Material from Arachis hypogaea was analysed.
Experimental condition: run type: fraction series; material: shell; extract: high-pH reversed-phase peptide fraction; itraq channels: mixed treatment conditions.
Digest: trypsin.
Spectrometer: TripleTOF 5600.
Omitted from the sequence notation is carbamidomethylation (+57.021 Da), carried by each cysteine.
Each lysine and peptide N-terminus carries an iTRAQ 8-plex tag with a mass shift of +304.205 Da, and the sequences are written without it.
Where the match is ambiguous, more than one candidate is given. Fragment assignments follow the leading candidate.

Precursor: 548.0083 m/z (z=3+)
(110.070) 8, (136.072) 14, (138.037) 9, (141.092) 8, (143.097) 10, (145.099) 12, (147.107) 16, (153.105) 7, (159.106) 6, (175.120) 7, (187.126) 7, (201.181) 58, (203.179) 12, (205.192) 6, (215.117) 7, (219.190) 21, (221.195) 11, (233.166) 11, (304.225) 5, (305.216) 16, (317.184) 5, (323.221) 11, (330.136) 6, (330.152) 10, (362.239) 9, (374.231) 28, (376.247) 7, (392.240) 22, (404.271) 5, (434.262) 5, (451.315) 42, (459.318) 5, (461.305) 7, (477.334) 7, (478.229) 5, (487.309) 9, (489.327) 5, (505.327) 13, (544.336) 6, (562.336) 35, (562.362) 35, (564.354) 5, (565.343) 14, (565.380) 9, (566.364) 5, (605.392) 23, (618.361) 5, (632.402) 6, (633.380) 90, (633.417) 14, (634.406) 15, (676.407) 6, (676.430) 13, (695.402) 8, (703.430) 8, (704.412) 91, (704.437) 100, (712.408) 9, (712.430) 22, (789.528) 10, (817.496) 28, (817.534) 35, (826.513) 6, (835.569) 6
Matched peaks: y1 +K 451.315, y2 +N 565.343, y3 +F 712.430, b1 +S 392.240, b2 +L 505.327, b3 +G 562.336, b4 +A 633.380, b5 +A 704.412, b6 +I 817.496, y3-NH3 695.402, b2-H2O 487.309, b3-H2O 544.336, a2 477.334
Interpretation: SLGAAIIFNK
Match probability: 99%
Formula: C62[13C]14H128N18[15N]2O19
Calculated monoisotopic mass: 1641.0075 Da
Mass error: -2.7 ppm
Backbone bonds with an ion: 9 of 9
Order not shown by the fragments: none